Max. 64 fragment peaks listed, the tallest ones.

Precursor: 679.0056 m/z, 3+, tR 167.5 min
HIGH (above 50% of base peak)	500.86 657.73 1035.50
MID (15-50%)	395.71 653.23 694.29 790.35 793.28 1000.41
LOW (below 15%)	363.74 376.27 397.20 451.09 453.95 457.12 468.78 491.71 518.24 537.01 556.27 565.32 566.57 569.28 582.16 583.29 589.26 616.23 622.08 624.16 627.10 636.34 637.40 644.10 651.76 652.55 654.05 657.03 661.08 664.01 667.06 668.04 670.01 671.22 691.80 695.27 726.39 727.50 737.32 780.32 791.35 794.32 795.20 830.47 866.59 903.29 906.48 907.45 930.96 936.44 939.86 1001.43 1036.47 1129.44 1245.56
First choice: (+229.16)-GMFEVLEPLHAMM(+15.99)ER
Est. probability: 0.80
Other possibilities: (+229.16)-GMFEVLEPLHAM(+15.99)MER (confidence 0.15)
Same sequence; the site is what is uncertain.
Annotation under the best match: 1035.50 = b7; 500.86 = y8++; 793.28 = b5 or b12++; 1000.41 = y8; 694.29 = b4; 395.71 = y6++; 653.23 = y5; 790.35 = y6; 906.48 = b6; 556.27 = y9-H2O++; 582.16 = y4; 691.80 = b10++; 1245.56 = b9; 1036.47 = b7 13C; 622.08 = y10++; 727.50 = b11++; 565.32 = y9++ or b3; 1001.43 = y8 13C; 930.96 = b14++; 1129.44 = y9; 907.45 = b6 13C; 654.05 = y5 13C; 518.24 = b7++; 695.27 = b4 13C; 791.35 = y6 13C; 583.29 = y4 13C; 451.09 = y3; 903.29 = y7

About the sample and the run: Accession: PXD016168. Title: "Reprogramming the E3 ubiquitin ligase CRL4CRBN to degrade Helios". The material is from Homo sapiens. Sample conditions: run type: fraction series; strain: Jurkat; material: cells; health: T-cell acute lymphoblastic leukemia cell line; time: 4 hours; tmt channels: vehicle (DMSO) x3, ALV1 1 µM, ALV2 1 µM; fraction: 4. Enzyme used for proteolysis: trypsin. Peptides were fragmented with CID and the spectra were recorded on Orbitrap Fusion Lumos. Fragment masses are of low resolution, good to about 0.5 m/z.